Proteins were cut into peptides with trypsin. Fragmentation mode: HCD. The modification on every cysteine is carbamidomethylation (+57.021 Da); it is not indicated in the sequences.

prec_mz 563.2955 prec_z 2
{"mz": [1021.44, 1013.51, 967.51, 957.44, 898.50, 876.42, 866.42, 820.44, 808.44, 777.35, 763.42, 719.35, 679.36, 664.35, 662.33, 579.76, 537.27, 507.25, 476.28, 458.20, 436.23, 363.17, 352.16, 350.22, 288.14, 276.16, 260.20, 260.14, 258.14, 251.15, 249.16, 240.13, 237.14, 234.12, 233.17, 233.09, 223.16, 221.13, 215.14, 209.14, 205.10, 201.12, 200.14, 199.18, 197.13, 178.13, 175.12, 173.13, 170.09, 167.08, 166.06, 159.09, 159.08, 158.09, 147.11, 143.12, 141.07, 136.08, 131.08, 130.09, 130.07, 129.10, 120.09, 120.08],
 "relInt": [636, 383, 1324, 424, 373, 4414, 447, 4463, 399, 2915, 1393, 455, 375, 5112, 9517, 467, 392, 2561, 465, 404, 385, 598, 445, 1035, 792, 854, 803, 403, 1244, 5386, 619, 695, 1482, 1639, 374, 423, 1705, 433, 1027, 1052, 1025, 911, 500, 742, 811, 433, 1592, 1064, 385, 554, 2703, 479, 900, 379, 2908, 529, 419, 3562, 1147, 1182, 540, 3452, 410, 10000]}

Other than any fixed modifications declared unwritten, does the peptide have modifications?
Nope.

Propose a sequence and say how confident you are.
GTFGVTSSIEK
Estimated probability: 99%

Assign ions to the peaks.
- 120.08: imm F
- 129.10: y1-H2O
- 130.09: y1-NH3
- 131.08: a2
- 141.07: b2-H2O
- 147.11: y1
- 159.08: b2
- 258.14: y2-H2O
- 276.16: y2
- 288.14: b3-H2O
- 363.17: b4
- 664.35: y6
- 763.42: y7
- 820.44: y8
- 967.51: y9

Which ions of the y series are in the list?
y1, y2, y6, y7, y8 and y9.

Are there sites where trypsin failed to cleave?
No site was missed.